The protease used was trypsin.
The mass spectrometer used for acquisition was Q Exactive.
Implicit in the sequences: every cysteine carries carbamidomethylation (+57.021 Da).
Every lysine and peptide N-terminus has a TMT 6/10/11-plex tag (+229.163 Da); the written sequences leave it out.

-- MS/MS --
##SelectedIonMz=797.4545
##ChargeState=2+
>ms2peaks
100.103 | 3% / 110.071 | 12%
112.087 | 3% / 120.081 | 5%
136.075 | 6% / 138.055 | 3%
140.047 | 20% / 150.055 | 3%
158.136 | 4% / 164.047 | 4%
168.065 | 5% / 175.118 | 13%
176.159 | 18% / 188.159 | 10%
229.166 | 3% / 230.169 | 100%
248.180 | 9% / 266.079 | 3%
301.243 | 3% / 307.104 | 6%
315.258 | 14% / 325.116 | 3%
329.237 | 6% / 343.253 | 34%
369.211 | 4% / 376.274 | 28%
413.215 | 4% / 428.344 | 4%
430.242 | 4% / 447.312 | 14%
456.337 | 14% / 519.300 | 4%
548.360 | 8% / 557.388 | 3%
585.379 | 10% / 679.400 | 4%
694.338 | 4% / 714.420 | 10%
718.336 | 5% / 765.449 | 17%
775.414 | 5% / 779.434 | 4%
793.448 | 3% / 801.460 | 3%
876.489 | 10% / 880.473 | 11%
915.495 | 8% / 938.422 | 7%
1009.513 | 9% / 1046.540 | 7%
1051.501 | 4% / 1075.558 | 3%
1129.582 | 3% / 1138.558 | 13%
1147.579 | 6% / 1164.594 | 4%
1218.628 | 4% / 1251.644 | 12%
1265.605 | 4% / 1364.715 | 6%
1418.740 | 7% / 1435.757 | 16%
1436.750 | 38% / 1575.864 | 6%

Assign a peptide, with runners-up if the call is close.
* LIEESNMTAK: 0.90

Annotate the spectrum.
- 230.169: intact tag
- 315.258: a1
- 343.253: b1
- 376.274: y1
- 428.344: a2
- 447.312: y2
- 456.337: b2
- 548.360: y3
- 557.388: a3
- 585.379: b3
- 679.400: y4
- 714.420: b4
- 793.448: y5
- 801.460: b5
- 880.473: y6
- 915.495: b6
- 1009.513: y7
- 1046.540: b7
- 1129.582: b8-H2O
- 1138.558: y8
- 1147.579: b8
- 1218.628: b9
- 1251.644: y9

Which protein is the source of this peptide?
RNA helicase (J7GY52), residues 619 to 628; the same sequence is also encoded elsewhere (other genes: 2).

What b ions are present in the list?
b1, b2, b3, b4, b5, b6, b7, b8 and b9.